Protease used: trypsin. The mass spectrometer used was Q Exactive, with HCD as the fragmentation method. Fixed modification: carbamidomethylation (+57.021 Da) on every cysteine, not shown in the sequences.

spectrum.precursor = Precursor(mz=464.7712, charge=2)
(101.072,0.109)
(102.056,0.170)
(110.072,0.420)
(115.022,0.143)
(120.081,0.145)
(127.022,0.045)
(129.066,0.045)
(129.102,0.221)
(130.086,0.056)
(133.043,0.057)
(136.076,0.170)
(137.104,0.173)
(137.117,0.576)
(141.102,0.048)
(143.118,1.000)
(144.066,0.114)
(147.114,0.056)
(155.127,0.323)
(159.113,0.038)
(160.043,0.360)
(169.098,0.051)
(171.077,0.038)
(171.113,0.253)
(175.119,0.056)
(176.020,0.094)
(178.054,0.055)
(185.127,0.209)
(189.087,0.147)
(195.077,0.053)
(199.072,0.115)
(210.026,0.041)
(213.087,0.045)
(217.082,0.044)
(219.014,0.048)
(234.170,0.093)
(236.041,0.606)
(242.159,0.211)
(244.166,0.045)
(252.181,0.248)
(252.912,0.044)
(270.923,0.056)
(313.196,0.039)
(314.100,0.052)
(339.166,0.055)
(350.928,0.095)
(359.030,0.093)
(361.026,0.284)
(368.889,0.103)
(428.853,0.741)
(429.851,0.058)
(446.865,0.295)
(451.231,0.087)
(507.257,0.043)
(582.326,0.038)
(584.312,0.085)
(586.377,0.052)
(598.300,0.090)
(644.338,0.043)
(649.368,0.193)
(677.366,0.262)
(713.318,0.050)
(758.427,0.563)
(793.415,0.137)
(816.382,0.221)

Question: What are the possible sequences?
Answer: GLGDR(+10)PAPK(+8)
Match probability: 0.98

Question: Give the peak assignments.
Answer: 137.117 = y1-H2O | 143.118 = a2 | 155.127 = y1 | 171.113 = b2 | 234.170 = y2-H2O | 252.181 = y2 | 339.166 = int(GDR(+10)) | 586.377 = y5 | 649.368 = a7 | 677.366 = b7 | 758.427 = y7

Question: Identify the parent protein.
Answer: ATPase family AAA domain-containing protein 3A (ATAD3A, Q9NVI7, Homo sapiens), residues 36 to 44; it is shared, with other genes numbering 1.

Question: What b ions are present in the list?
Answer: b2 and b7.